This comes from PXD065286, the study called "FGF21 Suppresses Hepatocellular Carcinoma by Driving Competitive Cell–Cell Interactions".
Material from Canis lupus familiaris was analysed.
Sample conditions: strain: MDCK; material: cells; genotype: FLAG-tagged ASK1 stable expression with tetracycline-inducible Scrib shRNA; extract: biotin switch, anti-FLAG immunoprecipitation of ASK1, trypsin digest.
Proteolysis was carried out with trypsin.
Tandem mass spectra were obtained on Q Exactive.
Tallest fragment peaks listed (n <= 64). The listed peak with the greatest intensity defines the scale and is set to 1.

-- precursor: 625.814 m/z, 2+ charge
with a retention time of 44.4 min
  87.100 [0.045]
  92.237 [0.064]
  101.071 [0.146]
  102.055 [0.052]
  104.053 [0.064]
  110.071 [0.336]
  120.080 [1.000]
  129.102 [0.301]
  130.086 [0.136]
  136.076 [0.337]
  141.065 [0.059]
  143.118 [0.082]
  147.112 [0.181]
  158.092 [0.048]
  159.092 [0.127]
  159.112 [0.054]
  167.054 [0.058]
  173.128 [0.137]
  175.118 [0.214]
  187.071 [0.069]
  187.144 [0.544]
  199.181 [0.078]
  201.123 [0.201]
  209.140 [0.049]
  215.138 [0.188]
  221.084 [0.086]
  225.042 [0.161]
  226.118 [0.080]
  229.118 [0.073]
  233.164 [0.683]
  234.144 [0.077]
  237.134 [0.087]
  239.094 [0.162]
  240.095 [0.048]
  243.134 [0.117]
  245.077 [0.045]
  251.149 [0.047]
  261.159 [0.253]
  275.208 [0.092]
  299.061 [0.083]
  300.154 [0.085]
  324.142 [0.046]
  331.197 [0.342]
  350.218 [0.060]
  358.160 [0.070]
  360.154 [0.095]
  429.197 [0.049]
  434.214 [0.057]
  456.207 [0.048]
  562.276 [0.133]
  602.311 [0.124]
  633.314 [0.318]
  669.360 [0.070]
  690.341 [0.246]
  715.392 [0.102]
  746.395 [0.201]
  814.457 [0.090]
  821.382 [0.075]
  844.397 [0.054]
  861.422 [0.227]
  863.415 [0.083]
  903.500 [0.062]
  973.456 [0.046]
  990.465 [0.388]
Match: FLEDIAQQMR
ID confidence: confident
Calculated monoisotopic mass: 1249.6125 Da
Matched intensity: 42%
Order not shown by the fragments: F1-L2, Q8-M9
Annotated peaks:
  87.100 [0.045] unassigned
  92.237 [0.064] unassigned
  101.071 [0.146] immonium Q
  102.055 [0.052] immonium E
  104.053 [0.064] immonium M
  110.071 [0.336] unassigned
  120.080 [1.000] immonium F
  129.102 [0.301] unassigned
  130.086 [0.136] unassigned
  136.076 [0.337] unassigned
  141.065 [0.059] unassigned
  143.118 [0.082] unassigned
  147.112 [0.181] unassigned
  158.092 [0.048] y1-NH3
  159.092 [0.127] unassigned
  159.112 [0.054] unassigned
  167.054 [0.058] unassigned
  173.128 [0.137] unassigned
  175.118 [0.214] y1
  187.071 [0.069] unassigned
  187.144 [0.544] unassigned
  199.181 [0.078] unassigned
  201.123 [0.201] unassigned
  209.140 [0.049] unassigned
  215.138 [0.188] unassigned
  221.084 [0.086] unassigned
  225.042 [0.161] unassigned
  226.118 [0.080] unassigned
  229.118 [0.073] unassigned
  233.164 [0.683] a2
  234.144 [0.077] unassigned
  237.134 [0.087] unassigned
  239.094 [0.162] unassigned
  240.095 [0.048] unassigned
  243.134 [0.117] unassigned
  245.077 [0.045] unassigned
  251.149 [0.047] unassigned
  261.159 [0.253] b2
  275.208 [0.092] unassigned
  299.061 [0.083] unassigned
  300.154 [0.085] internal-DIA
  324.142 [0.046] unassigned
  331.197 [0.342] unassigned
  350.218 [0.060] unassigned
  358.160 [0.070] internal-LED
  360.154 [0.095] unassigned
  429.197 [0.049] internal-EDIA
  434.214 [0.057] y3
  456.207 [0.048] unassigned
  562.276 [0.133] y4
  602.311 [0.124] unassigned
  633.314 [0.318] y5
  669.360 [0.070] unassigned
  690.341 [0.246] unassigned
  715.392 [0.102] unassigned
  746.395 [0.201] y6
  814.457 [0.090] unassigned
  821.382 [0.075] unassigned
  844.397 [0.054] y7-NH3
  861.422 [0.227] y7
  863.415 [0.083] unassigned
  903.500 [0.062] unassigned
  973.456 [0.046] unassigned
  990.465 [0.388] y8